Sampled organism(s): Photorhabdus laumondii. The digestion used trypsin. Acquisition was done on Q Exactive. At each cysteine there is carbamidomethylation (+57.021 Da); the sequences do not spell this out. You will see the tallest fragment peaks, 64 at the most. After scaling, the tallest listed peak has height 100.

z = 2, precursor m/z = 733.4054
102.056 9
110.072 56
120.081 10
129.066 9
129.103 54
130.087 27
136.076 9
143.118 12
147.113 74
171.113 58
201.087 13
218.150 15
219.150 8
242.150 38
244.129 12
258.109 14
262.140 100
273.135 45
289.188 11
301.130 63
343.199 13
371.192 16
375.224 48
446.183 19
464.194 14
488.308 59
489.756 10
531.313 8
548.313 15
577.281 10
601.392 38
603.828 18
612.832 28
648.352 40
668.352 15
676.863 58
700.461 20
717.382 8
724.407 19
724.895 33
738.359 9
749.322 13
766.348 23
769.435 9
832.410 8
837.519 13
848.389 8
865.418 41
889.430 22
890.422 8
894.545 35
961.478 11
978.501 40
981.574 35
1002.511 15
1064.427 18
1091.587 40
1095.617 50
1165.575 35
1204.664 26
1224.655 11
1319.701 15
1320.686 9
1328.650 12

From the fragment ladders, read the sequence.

The precursor is at m/z 733.4054, its charge is 2+, and its neutral mass is 1464.796 Da.

Stepping through the y ions from the C-terminus, beginning from water plus a proton (19.018):
y1 147.113: +128.095 = K
y2 262.140: +115.027 = D
y3 375.224: +113.084 = L/I
y4 488.308: +113.084 = L/I
y5 601.392: +113.084 = L/I
y6 700.461: +99.069 = V
y7 837.519: +137.058 = H
y8 894.545: +57.026 = G
y9 981.574: +87.029 = S
y10 1095.617: +114.043 = N
y11 1224.655: +129.038 = E
MH+ exceeds the last y ion by 241.15, corresponding to a mass that would fit L/I + Q

b-ion ladder, read starting at the N-terminus, from a single proton (1.007):
b2 171.113: +170.106 = a mass that would fit A + V, or G + L/I
b3 242.150: +71.037 = A
b4 371.192: +129.042 = E
b ion 766.348: +395.156 = a stretch of undetermined residues
b ion 865.418: +99.070 = V
b ion 978.501: +113.083 = L/I
b ion 1091.587: +113.086 = L/I
b ion 1204.664: +113.077 = L/I
b ion 1319.701: +115.037 = D
Remaining mass between the last b ion and MH+ - H2O: 128.09 = K

Reading, N- to C-terminus: [170.106]AENSGHVLLLDK (unresolved stretches are given as masses). L stands for leucine or isoleucine, which have the same mass.

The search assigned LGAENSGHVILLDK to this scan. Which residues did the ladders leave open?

170.106 Da is LG, whose residues add up to 170.106.
Peptide mass: 1464.794 Da (calculated).

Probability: 99%
Ion assignments: 102.056 -> Imm-E; 110.072 -> Imm-H; 129.066 -> GA internal; 129.103 -> y1-H2O; 130.087 -> y1-NH3; 143.118 -> a2; 147.113 -> y1; 171.113 -> b2; 201.087 -> AE internal; 242.150 -> b3; 244.129 -> y2-H2O; 258.109 -> GAE internal; 262.140 -> y2; 343.199 -> a4; 371.192 -> b4; 375.224 -> y3; 488.308 -> y4; 489.756 -> b10++; 548.313 -> y10++; 601.392 -> y5; 603.828 -> y11-H2O++; 612.832 -> y11++; 648.352 -> y12++; 668.352 -> y13-NH3++; 676.863 -> y13++; 700.461 -> y6; 724.895 -> prec-NH3++; 738.359 -> a8; 749.322 -> b8-NH3; 766.348 -> b8; 837.519 -> y7; 848.389 -> b9-NH3; 865.418 -> b9; 894.545 -> y8; 961.478 -> b10-NH3; 978.501 -> b10; 981.574 -> y9; 1091.587 -> b11; 1095.617 -> y10; 1204.664 -> b12; 1224.655 -> y11; 1319.701 -> b13; 1320.686 -> b13 13C